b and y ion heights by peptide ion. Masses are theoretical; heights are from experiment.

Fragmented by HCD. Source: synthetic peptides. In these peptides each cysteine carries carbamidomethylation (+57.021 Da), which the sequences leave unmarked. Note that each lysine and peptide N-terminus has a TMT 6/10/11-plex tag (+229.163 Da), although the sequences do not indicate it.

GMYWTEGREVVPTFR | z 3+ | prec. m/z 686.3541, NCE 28
```text
175.119:53.0 [y1+]
260.648:3.0 [y4++]
287.192:4.0 [b1+]
322.187:3.0 [y2+]
418.232:4.0 [b2+]
520.288:18.0 [y4+]
530.799:100.0 [y9++]
581.295:7.0 [b3+]
595.320:3.0 [y10++]
605.797:18.0 [b8++]
619.356:10.0 [y5+]
645.844:2.0 [y11++]
670.319:12.0 [b9++]
718.425:8.0 [y6+]
719.853:11.0 [b10++]
767.375:7.0 [b4+]
769.387:34.0 [b11++]
820.415:4.0 [y13++]
847.467:7.0 [y7+]
868.422:13.0 [b5+]
941.972:14.0 [b14++]
997.465:13.0 [b6+]
```

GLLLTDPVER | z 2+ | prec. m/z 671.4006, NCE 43
```text
175.119:40.0 [y1+]
287.192:13.0 [b1+]
304.162:3.0 [y2+]
400.276:24.0 [b2+]
403.230:1.0 [y3+]
500.283:100.0 [y4+]
513.360:27.0 [b3+]
626.444:11.0 [b4+]
716.357:1.0 [y6+]
727.492:5.0 [b5+]
829.441:1.0 [y7+]
842.518:27.0 [b6+]
942.525:1.0 [y8+]
1167.682:1.0 [b9+]
```

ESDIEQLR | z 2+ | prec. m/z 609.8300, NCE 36
```text
175.119:53.0 [y1+]
288.203:5.0 [y2+]
359.213:18.0 [b1+]
416.262:26.0 [y3+]
446.245:5.0 [b2+]
545.304:6.0 [y4+]
561.272:100.0 [b3+]
658.388:73.0 [y5+]
674.356:40.0 [b4+]
773.415:6.0 [y6+]
803.398:57.0 [b5+]
860.447:27.0 [y7+]
931.457:45.0 [b6+]
1044.541:17.0 [b7+]
```

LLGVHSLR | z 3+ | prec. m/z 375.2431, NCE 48
```text
175.119:97.0 [y1+]
256.651:9.0 [y4++]
288.203:12.0 [y2+]
343.254:100.0 [b1+]
375.235:42.0 [y3+]
456.338:41.0 [b2+]
512.294:8.0 [y4+]
513.360:38.0 [b3+]
612.428:2.0 [b4+]
668.384:2.0 [y6+]
```

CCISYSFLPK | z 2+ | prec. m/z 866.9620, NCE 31
```text
376.276:5.0 [y1+]
390.201:10.0 [b1+]
473.328:100.0 [y2+]
550.232:13.0 [b2+]
586.413:14.0 [y3+]
663.316:17.0 [b3+]
733.481:8.0 [y4+]
750.348:16.0 [b4+]
820.513:16.0 [y5+]
913.411:15.0 [b5+]
983.576:8.0 [y6+]
1000.443:19.0 [b6+]
1070.608:19.0 [y7+]
1147.511:29.0 [b7+]
1183.692:6.0 [y8+]
1260.595:59.0 [b8+]
1343.723:7.0 [y9+]
```

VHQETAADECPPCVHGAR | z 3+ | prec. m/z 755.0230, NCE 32
```text
175.119:8.8 [y1+]
297.682:5.9 [b3++]
303.178:8.8 [y3+]
362.203:23.5 [b4++]
398.698:17.7 [y7++]
412.727:32.3 [b5++]
440.236:8.8 [y4+]
447.224:76.5 [y8++]
448.245:32.3 [b6++]
466.298:11.8 [b2+]
483.764:14.7 [b7++]
527.240:5.9 [y9++]
539.305:5.9 [y5+]
541.277:50.0 [b8++]
594.356:8.8 [b3+]
605.799:32.3 [b9++]
685.814:8.8 [b10++]
699.336:8.8 [y6+]
723.399:17.7 [b4+]
796.388:47.1 [y7+]
824.446:8.8 [b5+]
893.441:100.0 [y8+]
895.484:17.7 [b6+]
966.521:8.8 [b7+]
1053.472:17.7 [y9+]
1081.548:20.6 [b8+]
1182.514:8.8 [y10+]
1210.590:14.7 [b9+]
1297.541:11.8 [y11+]
1368.578:8.8 [y12+]
1370.621:8.8 [b10+]
```

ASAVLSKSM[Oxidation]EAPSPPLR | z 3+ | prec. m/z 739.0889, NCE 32
```text
175.119:28.0 [y1+]
301.207:13.0 [b1+]
385.256:2.0 [y3+]
388.239:6.0 [b2+]
459.276:9.0 [b3+]
482.309:15.0 [y4+]
558.363:24.0 [b7++]
601.879:10.0 [b8++]
666.393:23.0 [y6+]
671.429:8.0 [b5+]
675.397:9.0 [b9++]
737.430:27.0 [y7+]
739.918:100.0 [b10++]
758.461:3.0 [b6+]
772.919:4.0 [y12++]
775.437:26.0 [b11++]
829.461:4.0 [y13++]
866.473:5.0 [y8+]
867.479:24.0 [b13++]
878.995:3.0 [y14++]
958.030:5.0 [y16++]
1021.074:6.0 [b16++]
```

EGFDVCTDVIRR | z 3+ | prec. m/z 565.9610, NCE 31
```text
166.114:1.0 [y2++]
175.119:26.0 [y1+]
222.656:2.0 [y3++]
272.190:58.0 [y4++]
329.703:2.0 [y5++]
331.220:5.0 [y2+]
359.213:5.0 [b1+]
380.227:6.0 [y6++]
416.234:3.0 [b2+]
444.304:3.0 [y3+]
460.243:6.0 [y7++]
509.777:100.0 [y8++]
543.373:5.0 [y4+]
563.303:8.0 [b3+]
658.399:4.0 [y5+]
669.335:10.0 [y11++]
678.330:90.0 [b4+]
759.447:6.0 [y6+]
761.382:29.0 [b11++]
777.398:23.0 [b5+]
919.478:3.0 [y7+]
937.429:5.0 [b6+]
1038.476:1.0 [b7+]
1153.503:23.0 [b8+]
1252.572:1.0 [b9+]
```

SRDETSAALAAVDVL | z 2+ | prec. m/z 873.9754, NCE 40
```text
132.102:1.0 [y1+]
231.170:5.0 [y2+]
317.202:1.0 [b1+]
473.303:3.0 [b2+]
488.749:33.0 [b7++]
524.267:100.0 [b8++]
580.809:82.0 [b9++]
588.330:5.0 [b3+]
616.328:69.0 [b10++]
651.846:19.0 [b11++]
717.373:2.0 [b4+]
758.894:11.0 [b13++]
905.453:2.0 [b6+]
976.490:8.0 [b7+]
1047.527:25.0 [b8+]
1160.611:6.0 [b9+]
1231.648:6.0 [b10+]
1302.685:4.0 [b11+]
1516.781:3.0 [b13+]
```